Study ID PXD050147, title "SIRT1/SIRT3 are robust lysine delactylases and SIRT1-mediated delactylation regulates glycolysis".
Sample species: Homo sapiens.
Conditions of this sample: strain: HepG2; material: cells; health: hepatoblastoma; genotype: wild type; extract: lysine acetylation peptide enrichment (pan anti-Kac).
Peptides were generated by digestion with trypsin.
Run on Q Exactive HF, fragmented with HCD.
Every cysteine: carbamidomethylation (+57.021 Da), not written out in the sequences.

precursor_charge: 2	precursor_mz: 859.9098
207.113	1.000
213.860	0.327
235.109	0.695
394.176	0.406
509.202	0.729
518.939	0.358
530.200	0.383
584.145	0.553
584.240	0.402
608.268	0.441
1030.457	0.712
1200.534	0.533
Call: AYVGQK[+42.0106]SSFTVDCSK [90%]
PTMs: acetylation on K6; Precursor error: +4.0 ppm; Bond coverage: 6 of 14; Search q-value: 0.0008; Source protein: Filamin-A (FLNA, P21333); Protein's organism: Homo sapiens; Order taken from the database: A1-Y2, V3-Q5, S7-T10, C13-K15
Explained peaks:
207.113	1.000 (a2)
213.860	0.327 (none)
235.109	0.695 (b2)
394.176	0.406 (y3)
509.202	0.729 (y4)
518.939	0.358 (none)
530.200	0.383 (none)
584.145	0.553 (none)
584.240	0.402 (none)
608.268	0.441 (y5)
1030.457	0.712 (y9)
1200.534	0.533 (y10)